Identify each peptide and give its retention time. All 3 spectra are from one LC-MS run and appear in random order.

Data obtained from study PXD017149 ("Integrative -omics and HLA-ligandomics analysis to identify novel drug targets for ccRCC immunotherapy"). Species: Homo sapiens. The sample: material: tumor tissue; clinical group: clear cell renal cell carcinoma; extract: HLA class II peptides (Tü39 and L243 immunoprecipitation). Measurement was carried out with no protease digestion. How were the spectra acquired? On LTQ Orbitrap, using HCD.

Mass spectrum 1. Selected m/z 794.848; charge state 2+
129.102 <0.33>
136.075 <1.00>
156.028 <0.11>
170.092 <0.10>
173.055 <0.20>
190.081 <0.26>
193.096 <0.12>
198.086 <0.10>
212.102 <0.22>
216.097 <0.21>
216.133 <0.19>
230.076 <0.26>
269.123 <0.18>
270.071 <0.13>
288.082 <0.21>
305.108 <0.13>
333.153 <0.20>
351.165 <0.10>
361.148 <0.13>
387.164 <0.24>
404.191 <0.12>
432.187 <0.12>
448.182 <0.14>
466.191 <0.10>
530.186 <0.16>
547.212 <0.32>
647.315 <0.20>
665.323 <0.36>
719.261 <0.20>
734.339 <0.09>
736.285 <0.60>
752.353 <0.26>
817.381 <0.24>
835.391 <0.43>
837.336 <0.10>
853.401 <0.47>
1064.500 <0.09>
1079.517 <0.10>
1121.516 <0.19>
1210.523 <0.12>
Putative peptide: GGTYSKASTPNGYDNG, 99%
What each peak is: imm Y at 136.075, y2-NH3 at 173.055, y2 at 190.081, b3-H2O at 198.086, internal-PN at 212.102, b3 at 216.097, internal-SK at 216.133, internal-DN at 230.076, internal-PNG at 269.123, y3-NH3 at 288.082, y3 at 305.108, b4-H2O at 361.148, internal-PNGY at 432.187, b5-H2O at 448.182, b5 at 466.191, internal-PNGYD at 547.212, b7-H2O at 647.315, b7 at 665.323, y7-NH3 at 719.261, b8-H2O at 734.339, y7 at 736.285, b8 at 752.353, b9-H2O at 835.391, y8 at 837.336, b9 at 853.401, b11 at 1064.500, b12 at 1121.516, y12 at 1210.523
Retention time: 31.5 min

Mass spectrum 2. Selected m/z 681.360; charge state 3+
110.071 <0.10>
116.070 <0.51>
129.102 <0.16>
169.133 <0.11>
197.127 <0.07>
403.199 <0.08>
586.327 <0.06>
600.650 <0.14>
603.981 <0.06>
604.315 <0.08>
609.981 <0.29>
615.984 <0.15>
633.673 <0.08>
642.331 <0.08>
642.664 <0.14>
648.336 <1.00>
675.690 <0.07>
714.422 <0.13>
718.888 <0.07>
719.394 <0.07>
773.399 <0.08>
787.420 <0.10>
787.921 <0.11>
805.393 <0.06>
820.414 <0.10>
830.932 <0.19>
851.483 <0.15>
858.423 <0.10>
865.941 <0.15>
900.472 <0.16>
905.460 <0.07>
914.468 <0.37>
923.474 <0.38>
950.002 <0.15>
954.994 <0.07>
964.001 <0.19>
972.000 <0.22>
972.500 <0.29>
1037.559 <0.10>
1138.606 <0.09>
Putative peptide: VPGQSHAQVTWHKRGGSLP, 99%
What each peak is: imm H at 110.071, y1 at 116.070, a2 at 169.133, b2 at 197.127, b8²⁺ at 403.199, y6 at 586.327, y17³⁺ at 615.984, y18³⁺ at 648.336, y7 at 714.422, y13²⁺ at 718.888, y13²⁺+i at 719.394, y14²⁺ at 787.420, y14²⁺+i at 787.921, b8 at 805.393, y15²⁺ at 830.932, y8 at 851.483, y17-H2O²⁺ at 914.468, y17²⁺ at 923.474, b18-H2O²⁺ at 954.994, b18²⁺ at 964.001, y18²⁺ at 972.000, y18²⁺+i at 972.500, y9 at 1037.559, y10 at 1138.606
Retention time: 37.4 min

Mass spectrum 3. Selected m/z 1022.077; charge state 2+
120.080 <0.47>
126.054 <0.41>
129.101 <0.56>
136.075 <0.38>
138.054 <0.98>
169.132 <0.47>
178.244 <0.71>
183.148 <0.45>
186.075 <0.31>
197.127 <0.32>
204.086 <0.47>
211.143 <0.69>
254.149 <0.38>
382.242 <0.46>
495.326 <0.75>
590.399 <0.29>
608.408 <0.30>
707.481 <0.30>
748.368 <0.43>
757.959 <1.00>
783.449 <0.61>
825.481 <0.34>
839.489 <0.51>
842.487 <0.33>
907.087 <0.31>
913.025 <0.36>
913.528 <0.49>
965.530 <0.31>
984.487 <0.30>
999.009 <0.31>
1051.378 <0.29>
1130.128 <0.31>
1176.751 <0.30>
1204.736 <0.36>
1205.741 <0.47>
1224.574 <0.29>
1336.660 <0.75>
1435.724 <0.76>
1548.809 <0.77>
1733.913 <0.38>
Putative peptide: IPVGKLVLNRNPVNYFAE, 99%
What each peak is: imm F at 120.080, imm Y at 136.075, internal-PV-CO at 169.132, a2 at 183.148, internal-PV at 197.127, b2 at 211.143, internal-PVG at 254.149, internal-PVGK at 382.242, b5 at 495.326, b6-H2O at 590.399, b6 at 608.408, b7 at 707.481, b14²⁺ at 757.959, b15²⁺ at 839.489, b16²⁺ at 913.025, b16²⁺+i at 913.528, y17²⁺ at 965.530, a11 at 1176.751, b11 at 1204.736, b11+i at 1205.741, y11 at 1336.660, y12 at 1435.724, y13 at 1548.809, y15 at 1733.913
Retention time: 73.1 min